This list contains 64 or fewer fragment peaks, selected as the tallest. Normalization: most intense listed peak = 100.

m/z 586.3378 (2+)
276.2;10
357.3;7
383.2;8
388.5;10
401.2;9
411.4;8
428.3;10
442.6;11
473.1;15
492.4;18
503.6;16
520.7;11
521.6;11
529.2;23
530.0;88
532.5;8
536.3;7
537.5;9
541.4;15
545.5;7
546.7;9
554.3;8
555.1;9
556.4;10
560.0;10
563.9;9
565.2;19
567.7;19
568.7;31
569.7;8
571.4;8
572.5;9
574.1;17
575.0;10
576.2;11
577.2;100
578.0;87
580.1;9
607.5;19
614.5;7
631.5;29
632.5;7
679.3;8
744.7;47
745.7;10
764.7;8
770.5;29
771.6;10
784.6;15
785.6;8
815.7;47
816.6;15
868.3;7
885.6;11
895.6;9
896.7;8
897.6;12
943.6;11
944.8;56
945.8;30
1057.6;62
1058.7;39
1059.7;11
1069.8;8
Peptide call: INEAIQDIKK
Confidence in the match: very strong
Molecular formula: C51H90N14O17; Precursor error: +0.2 ppm; Explained intensity: 50%; Backbone bonds with an ion: 8 of 9; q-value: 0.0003; Measured neutral mass: 1170.661 Da; Residues the ladder does not order: none
What each peak is: 357.3 [b3+], 388.5 [y3+], 411.4 [b4-NH3+], 428.3 [b4+], 473.1 [y8++], 503.6 [y4+], 530.0 [y9++], 541.4 [b5+], 577.2 [p-H2O++], 614.5 [y5-NH3+], 631.5 [y5+], 632.5 [y5+ isotope], 744.7 [y6+], 745.7 [y6+ isotope], 784.6 [b7+], 785.6 [b7+ isotope], 815.7 [y7+], 816.6 [y7+ isotope], 897.6 [b8+], 944.8 [y8+], 945.8 [y8+ isotope], 1058.7 [y9+], 1059.7 [y9+ isotope]

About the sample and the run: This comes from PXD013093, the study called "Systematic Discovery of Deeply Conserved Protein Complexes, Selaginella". The sample was obtained from Selaginella moellendorffii. The sample: run type: fraction series; material: green tissue; extract: native protein extract, size exclusion chromatography; fraction: SEC fraction 30. Digestion: trypsin. Source instrument: Orbitrap Fusion Lumos. Expect fragment mass errors of up to 0.5 m/z.